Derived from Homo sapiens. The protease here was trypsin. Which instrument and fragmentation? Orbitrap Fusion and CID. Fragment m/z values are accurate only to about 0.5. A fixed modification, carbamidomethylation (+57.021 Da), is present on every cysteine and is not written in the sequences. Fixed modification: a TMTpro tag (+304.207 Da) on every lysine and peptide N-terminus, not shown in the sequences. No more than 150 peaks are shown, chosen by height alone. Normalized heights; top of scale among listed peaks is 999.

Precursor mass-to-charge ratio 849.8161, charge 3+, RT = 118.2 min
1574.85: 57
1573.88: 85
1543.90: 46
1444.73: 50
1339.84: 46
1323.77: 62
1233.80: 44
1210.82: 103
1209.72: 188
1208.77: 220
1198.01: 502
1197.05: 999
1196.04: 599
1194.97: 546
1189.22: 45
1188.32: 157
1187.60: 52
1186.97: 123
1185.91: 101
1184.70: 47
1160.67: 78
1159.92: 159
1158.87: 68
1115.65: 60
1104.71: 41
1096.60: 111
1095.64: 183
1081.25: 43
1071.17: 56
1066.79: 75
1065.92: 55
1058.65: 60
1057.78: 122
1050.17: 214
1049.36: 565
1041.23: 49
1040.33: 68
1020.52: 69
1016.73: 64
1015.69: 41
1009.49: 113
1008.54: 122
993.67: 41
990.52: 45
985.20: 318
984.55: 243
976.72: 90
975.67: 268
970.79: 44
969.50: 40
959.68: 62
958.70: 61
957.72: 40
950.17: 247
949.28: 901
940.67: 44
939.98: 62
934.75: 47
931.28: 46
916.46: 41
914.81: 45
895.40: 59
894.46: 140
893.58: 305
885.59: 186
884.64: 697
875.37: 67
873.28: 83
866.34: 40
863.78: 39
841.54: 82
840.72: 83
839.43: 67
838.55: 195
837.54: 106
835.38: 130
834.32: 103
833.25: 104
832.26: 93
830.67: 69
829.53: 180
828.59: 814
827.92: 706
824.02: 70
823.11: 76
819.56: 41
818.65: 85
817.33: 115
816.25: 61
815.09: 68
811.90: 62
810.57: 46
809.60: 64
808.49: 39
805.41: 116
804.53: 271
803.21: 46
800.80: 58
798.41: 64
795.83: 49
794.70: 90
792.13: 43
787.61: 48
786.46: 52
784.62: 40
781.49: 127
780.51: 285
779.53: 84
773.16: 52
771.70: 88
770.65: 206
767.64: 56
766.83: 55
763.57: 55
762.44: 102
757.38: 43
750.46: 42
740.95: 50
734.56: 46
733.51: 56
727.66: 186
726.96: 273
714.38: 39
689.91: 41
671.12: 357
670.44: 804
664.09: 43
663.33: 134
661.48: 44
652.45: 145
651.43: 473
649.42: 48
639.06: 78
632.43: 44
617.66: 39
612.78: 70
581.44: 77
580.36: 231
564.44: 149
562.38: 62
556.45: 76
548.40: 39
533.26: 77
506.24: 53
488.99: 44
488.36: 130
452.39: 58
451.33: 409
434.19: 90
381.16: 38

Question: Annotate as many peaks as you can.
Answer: 451.33 is y1 +K | 580.36 is y2 +E | 651.43 is y3 +A | 780.51 is y4 +E | 893.58 is y5 +L | 1008.54 is y6 +D | 1095.64 is y7 +S | 548.40 is y7²⁺ | 1208.77 is y8 +L | 1323.77 is y9 +D | 1057.78 is y14²⁺ | 1339.84 is b7 | 670.44 is b7²⁺ | 726.96 is b8²⁺ +L | 770.65 is b9²⁺ +S | 827.92 is b10²⁺ +D | 884.64 is b11²⁺ +L | 949.28 is b12²⁺ +E | 984.55 is b13²⁺ +A | 1049.36 is b14²⁺ +E | 562.38 is y2-H2O | 762.44 is y4-H2O | 993.67 is b4-NH3 | 975.67 is b13-H2O²⁺ | 838.55 is a2 | 452.39 is y1 M+1 | 581.44 is y2 M+1 | 652.45 is y3 M+1 | 763.57 is y4-H2O M+1 | 781.49 is y4 M+1 | 894.46 is y5 M+1 | 1096.60 is y7 M+1 | 1209.72 is y8 M+1

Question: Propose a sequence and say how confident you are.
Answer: EKGSTLDLSDLEAEK - almost certain

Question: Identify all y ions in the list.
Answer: y1, y2, y3, y4, y5, y6, y7, y8, y9 and y14.

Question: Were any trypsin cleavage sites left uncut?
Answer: No cut occurred after K2, so the count is 1.

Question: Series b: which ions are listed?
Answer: b7, b8, b9, b10, b11, b12, b13 and b14.